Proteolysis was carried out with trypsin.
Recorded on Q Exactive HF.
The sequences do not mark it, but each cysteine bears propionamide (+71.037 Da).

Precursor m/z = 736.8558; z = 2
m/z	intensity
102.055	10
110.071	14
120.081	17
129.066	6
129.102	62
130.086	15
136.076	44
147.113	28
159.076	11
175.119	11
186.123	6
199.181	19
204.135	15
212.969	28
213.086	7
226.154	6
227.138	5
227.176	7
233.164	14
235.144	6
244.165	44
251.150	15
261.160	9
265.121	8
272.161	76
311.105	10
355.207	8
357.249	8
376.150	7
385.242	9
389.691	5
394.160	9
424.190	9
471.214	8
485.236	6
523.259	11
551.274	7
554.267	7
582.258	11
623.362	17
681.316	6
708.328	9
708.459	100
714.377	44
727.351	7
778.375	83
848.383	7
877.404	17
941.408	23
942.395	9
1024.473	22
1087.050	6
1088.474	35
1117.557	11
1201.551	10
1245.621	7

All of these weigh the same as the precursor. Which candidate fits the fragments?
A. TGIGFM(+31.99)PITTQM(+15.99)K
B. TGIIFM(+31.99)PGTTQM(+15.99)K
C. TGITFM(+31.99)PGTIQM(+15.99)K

B fits best. b and y ions with a match: 5 for A, 12 for B and 4 for C.

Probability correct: 90%
Annotation:
mz,ion
147.113,y1 +K
523.259,y4 +TQM(+15.99)
681.316,y6 +GT
778.375,y7 +P
389.691,y7^2
941.408,y8 +M(+31.99)
471.214,y8^2
1088.474,y9 +F
1201.551,y10 +I
159.076,b2 +TG
272.161,b3 +I
385.242,b4 +I
129.102,y1-H2O
130.086,y1-NH3
714.377,y7-CH4SO
877.404,y8-CH4SO
1024.473,y9-CH4SO
244.165,a3
357.249,a4
424.190,internal IFM(+31.99)
485.236,internal PGTTQ
120.081,imm F